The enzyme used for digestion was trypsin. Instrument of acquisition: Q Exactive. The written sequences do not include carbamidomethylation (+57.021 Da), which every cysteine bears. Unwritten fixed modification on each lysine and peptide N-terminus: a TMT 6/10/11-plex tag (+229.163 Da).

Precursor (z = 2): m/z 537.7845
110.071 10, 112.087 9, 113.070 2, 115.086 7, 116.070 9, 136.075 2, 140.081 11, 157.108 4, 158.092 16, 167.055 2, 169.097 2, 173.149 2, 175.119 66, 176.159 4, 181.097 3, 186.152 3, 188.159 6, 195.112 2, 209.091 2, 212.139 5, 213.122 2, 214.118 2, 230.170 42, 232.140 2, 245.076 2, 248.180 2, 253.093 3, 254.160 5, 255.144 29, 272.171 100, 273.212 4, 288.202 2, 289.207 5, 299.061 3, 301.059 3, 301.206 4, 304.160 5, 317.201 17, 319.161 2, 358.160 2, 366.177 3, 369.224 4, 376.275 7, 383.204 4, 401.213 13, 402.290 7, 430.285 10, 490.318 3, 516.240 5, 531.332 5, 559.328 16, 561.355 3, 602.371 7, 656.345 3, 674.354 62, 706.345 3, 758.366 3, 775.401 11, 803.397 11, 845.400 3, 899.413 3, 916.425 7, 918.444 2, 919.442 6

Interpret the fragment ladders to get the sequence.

The precursor ion at m/z 537.7845 carries charge 2+, so its neutral mass is 1073.554 Da.

The y series goes from the C-terminus, and its starting value is water plus a proton (19.018):
y1 175.119: +156.101 = R
y2 272.171: +97.052 = P
y3 401.213: +129.042 = E
y4 516.240: +115.027 = D
y6 758.366: +242.126 = a mass that would fit E + L/I
Final y -> MH+: 316.20 = S with the terminal +229.16

Reading the b ions from the N-terminus, with a proton (1.007) as the start:
b1 317.201: +316.194 = S with the terminal +229.16
b2 430.285: +113.084 = L/I
b3 559.328: +129.043 = E
b4 674.354: +115.026 = D
b5 803.397: +129.043 = E
Gap between the last b ion and the whole peptide (MH+, less water): 253.15 = a mass that would fit P + R

The peptide SLEDEPR is the match, with a theoretical mass of 1073.556 Da. Note that the steps do not separate L from I.

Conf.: very strong
Identified fragments:
m/z 175.12: y1 +R
m/z 272.17: y2 +P
m/z 401.21: y3 +E
m/z 516.24: y4 +D
m/z 758.37: y6 +LE
m/z 317.20: b1 +S
m/z 430.29: b2 +L
m/z 559.33: b3 +E
m/z 674.35: b4 +D
m/z 803.40: b5 +E
m/z 157.11: y1-H2O
m/z 158.09: y1-NH3
m/z 254.16: y2-H2O
m/z 255.14: y2-NH3
m/z 383.20: y3-H2O
m/z 656.35: b4-H2O
m/z 289.21: a1
m/z 402.29: a2
m/z 531.33: a3
m/z 775.40: a5
m/z 245.08: ED internal
m/z 358.16: LED internal
m/z 112.09: R-NH3 immonium
m/z 230.17: tag ion